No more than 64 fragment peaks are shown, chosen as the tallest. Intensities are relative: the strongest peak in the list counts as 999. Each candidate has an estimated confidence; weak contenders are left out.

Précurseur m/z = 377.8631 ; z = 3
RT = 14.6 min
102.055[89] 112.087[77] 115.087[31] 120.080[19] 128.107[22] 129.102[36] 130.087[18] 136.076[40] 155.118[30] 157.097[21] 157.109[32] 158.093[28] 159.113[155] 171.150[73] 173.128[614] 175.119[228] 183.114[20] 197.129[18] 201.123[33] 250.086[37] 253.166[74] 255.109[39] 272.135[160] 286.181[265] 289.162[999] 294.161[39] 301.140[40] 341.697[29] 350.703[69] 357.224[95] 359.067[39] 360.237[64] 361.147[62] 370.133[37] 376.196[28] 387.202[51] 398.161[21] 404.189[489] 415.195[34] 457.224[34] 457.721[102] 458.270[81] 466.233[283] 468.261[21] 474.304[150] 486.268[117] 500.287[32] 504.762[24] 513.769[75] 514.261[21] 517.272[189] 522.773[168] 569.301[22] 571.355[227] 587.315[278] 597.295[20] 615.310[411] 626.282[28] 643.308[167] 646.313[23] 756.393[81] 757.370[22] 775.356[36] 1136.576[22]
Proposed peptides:
* SLREELDNR, probability 99%
Mods: none
Share of listed intensity explained: 69%
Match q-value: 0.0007
Observed mass: 1130.567 Da
Residues the ladder does not order: none
Identified fragments: y2 (289.162), a2 (173.128), y3 (404.189), b5 (615.310), y7²⁺ (466.233), a5 (587.315), y1 (175.119), y4 (517.272), y8²⁺ (522.773), y2-NH3 (272.135), b4 (486.268), y7-NH3²⁺ (457.721), b3 (357.224), imm E (102.055), a4 (458.270), imm R-NH3 (112.087), y8-H2O²⁺ (513.769), y6 (775.356), internal REE (415.195), y7-H2O²⁺ (457.224), b2 (201.123), y1-H2O (157.109), y1-NH3 (158.093), y5 (646.313), y8-NH3²⁺ (514.261), b4-H2O (468.261), b5-H2O (597.295), b2-H2O (183.114)

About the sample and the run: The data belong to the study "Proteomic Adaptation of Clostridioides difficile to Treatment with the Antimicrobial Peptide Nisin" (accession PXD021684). Derived from Clostridioides difficile 630. Sample conditions: strain: 630Δerm; genotype: wild type; material: cells; medium: brain heart infusion; treatment: none (control, before nisin); time: 0 min; extract: membrane fraction; method: Q Exactive, top10 DDA. For digestion, trypsin was used. Peptide fragmentation: HCD.